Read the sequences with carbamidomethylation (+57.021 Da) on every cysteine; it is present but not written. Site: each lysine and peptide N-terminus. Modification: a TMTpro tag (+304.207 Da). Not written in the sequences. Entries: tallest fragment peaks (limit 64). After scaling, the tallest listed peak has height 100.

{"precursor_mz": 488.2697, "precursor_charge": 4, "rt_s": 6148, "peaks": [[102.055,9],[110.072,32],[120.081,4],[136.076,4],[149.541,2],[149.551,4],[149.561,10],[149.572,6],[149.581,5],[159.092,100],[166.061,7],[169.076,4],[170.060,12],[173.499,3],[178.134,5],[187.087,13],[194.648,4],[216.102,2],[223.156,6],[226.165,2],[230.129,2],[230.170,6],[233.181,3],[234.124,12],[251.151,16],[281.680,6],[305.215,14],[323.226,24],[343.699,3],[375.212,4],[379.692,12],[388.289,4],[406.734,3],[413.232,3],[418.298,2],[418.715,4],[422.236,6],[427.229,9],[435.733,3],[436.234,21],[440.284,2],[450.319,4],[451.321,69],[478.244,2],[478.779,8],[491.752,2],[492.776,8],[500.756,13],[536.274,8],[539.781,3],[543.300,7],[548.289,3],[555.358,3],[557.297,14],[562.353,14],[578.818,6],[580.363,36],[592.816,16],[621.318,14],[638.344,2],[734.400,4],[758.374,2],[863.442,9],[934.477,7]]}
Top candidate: LHGSGDLEAWEK
Assignment confidence: 99%
Chemical formula: C75[13C]14H138N18[15N]4O26 | Calculated mass: 1949.0504 Da | Precursor error: -0.3 ppm | Explained intensity: 56% | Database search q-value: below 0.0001 | Species: Mus musculus | Measured neutral mass: 1949.050 Da | Stretches of unproven order: G3-D6
Peak identities:
imm. E: 102.055
imm. H: 110.072
imm. W: 159.092
y1++: 226.165
y2-H2O++: 281.680
intact tag: 305.215
y3-NH3++: 375.212
b1: 418.298
b6-H2O++: 427.229
b6++: 436.234
y1: 451.321
b7++: 492.776
b8-H2O++: 548.289
b2: 555.358
b8++: 557.297
y2-H2O: 562.353
y2: 580.363
b9++: 592.816
y11-NH3++: 758.374

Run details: Sample species: Mus musculus. Peptides were generated by digestion with trypsin. Fragment spectra were generated by HCD and measured on Orbitrap Fusion.